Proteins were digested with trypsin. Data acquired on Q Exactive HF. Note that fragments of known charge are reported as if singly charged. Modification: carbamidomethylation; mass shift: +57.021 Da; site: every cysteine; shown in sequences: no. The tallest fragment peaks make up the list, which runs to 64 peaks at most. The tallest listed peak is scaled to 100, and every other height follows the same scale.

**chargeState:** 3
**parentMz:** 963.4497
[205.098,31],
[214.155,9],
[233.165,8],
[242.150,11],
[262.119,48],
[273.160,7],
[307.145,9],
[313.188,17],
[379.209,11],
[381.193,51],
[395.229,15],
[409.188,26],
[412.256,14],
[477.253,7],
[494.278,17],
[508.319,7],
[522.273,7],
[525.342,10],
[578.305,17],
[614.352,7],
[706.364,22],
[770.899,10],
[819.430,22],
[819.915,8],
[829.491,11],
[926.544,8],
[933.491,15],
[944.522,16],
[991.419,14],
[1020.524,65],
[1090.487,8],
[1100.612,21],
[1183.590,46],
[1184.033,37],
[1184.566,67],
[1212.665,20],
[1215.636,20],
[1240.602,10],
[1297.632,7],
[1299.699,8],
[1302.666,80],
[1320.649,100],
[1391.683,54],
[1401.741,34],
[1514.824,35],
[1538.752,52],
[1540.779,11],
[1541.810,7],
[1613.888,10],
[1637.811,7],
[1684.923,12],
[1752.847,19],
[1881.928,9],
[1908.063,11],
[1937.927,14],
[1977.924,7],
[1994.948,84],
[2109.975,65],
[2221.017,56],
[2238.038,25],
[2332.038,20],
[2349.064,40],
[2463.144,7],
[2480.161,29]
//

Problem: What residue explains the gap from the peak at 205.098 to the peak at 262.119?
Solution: Gap 57.021: glycine (G), residue mass 57.021.

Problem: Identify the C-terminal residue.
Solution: Arginine, written R.

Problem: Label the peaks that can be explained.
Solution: {"379.209": "y3 +GFR", "578.305": "y5 +AQ", "706.364": "y6 +Q", "933.491": "y8 +NI", "1020.524": "y9 +S", "1183.590": "y10 +Y", "1320.649": "y11 +H", "1391.683": "y12 +A", "1538.752": "y13 +F", "1637.811": "y14 +V", "1752.847": "y15 +D", "1937.927": "y18 +GGA", "1994.948": "y19 +G", "2109.975": "y20 +D", "2238.038": "y21 +Q", "1184.033": "y22 2+ +E", "2480.161": "y23 +I", "205.098": "b2 +GF", "262.119": "b3 +G", "409.188": "b4 +F", "522.273": "b5 +I", "1977.924": "y19-NH3", "2221.017": "y21-NH3", "2349.064": "y22-H2O", "2463.144": "y23-NH3", "991.419": "b10-NH3", "381.193": "a4", "494.278": "a5", "214.155": "internal IQ-CO", "242.150": "internal IQ", "313.188": "internal IQA"}

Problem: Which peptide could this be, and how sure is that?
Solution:
1) GFGFIEQDGGGADVFAHYSNIQAQGFR, 99%

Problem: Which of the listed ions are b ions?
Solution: b2, b3, b4 and b5.